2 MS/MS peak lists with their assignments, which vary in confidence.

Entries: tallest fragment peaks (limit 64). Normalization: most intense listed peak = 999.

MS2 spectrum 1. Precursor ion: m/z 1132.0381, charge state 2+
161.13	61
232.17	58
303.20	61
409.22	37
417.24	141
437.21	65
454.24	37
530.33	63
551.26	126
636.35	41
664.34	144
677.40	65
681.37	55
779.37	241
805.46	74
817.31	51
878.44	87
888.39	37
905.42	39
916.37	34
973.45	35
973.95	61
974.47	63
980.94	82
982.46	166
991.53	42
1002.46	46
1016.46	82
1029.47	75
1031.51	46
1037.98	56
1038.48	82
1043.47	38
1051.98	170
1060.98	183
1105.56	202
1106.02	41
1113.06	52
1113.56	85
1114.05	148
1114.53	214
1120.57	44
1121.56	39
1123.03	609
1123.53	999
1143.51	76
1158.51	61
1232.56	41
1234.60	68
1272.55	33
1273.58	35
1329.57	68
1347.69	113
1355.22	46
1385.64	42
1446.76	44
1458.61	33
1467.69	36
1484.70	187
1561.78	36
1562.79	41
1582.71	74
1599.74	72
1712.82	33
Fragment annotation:
mz,ion
409.22,a4
437.21,b4
551.26,b5
636.35,a6
664.34,b6
905.42,y16-NH3^2
973.45,y17-H2O^2
973.95,y17-NH3^2
982.46,y17^2
1037.98,y18-H2O^2
1038.48,y18-NH3^2
1043.47,b9
1123.03,parent-H2O^2
1123.53,parent-NH3^2
1582.71,y14-NH3
1599.74,y14
1712.82,y15
Proposed sequence: LGEHNIEVLEGNEQFINAAK with a calcium ion in place of two protons (+37.947 Da) (unlocalised)
Est. probability: 40%

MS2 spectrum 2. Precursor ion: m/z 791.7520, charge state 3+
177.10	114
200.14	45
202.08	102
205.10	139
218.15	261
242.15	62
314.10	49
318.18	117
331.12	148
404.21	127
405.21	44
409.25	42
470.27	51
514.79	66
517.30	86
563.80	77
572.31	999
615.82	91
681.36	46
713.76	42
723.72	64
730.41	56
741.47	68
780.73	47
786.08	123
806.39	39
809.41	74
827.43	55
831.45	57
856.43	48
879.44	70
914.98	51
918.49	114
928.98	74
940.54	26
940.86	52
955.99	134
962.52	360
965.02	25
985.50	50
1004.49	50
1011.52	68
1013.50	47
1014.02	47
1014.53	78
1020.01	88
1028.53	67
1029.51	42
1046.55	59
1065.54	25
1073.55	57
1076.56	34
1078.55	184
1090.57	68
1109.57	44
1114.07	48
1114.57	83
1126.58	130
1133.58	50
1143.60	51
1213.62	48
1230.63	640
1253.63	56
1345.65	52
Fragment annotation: no assignments
Proposed sequence: no confident match

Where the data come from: Peptides were produced with trypsin as the protease. Mass spectrometer: Q Exactive. Fragmentation method: HCD.